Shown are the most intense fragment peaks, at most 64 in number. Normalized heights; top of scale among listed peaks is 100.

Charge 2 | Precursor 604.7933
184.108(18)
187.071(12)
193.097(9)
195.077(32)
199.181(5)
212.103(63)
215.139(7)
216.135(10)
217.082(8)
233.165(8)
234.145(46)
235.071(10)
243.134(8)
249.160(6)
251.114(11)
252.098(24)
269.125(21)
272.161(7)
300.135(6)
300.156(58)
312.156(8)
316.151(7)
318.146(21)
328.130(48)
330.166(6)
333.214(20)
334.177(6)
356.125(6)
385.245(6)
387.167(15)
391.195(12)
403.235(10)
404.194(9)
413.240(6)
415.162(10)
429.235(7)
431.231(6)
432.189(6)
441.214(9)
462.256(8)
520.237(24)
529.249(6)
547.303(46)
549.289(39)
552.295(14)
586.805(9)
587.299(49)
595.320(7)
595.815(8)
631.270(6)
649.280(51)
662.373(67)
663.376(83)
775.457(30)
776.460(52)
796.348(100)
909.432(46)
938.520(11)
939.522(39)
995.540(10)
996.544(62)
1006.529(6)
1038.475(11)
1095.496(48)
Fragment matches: y3 +TDR = 391.195, y4 +E = 520.237, y5 +E = 649.280, y6 +F = 796.348, y7 +L = 909.432, y8 +E = 1038.475, y9 +G = 1095.496, b3 +LGE = 300.156, b4 +L = 413.240, y5-H2O = 631.270, a3 = 272.161, a4 = 385.245
Best candidate: LGELFEETDR
Confidence in the match: 99%
Modifications: none
Precursor error: -0.0 ppm
Intensity explained: 26%
Cleavages seen: 7 of 9
Taxon: Chlorobaculum tepidum
Observed mass: 1207.572 Da
Probably mixed in: NPGYILSEVSK (2+, m/z 603.82): b2 = 212.103, y2 = 234.145, b3 = 269.125, y3 = 333.214, b4 = 432.189, y4 = 462.256, y5 = 549.289, y6 = 662.373, y7 = 775.457, y8 = 938.520, y9 = 995.540

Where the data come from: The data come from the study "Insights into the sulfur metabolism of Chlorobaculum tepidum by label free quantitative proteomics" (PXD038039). Species sampled: Chlorobaculum tepidum TLS. Conditions of this sample: material: extracellular sulfur globules; time: 40 hours post incubation. Protease used: trypsin. How were the ions fragmented? By HCD.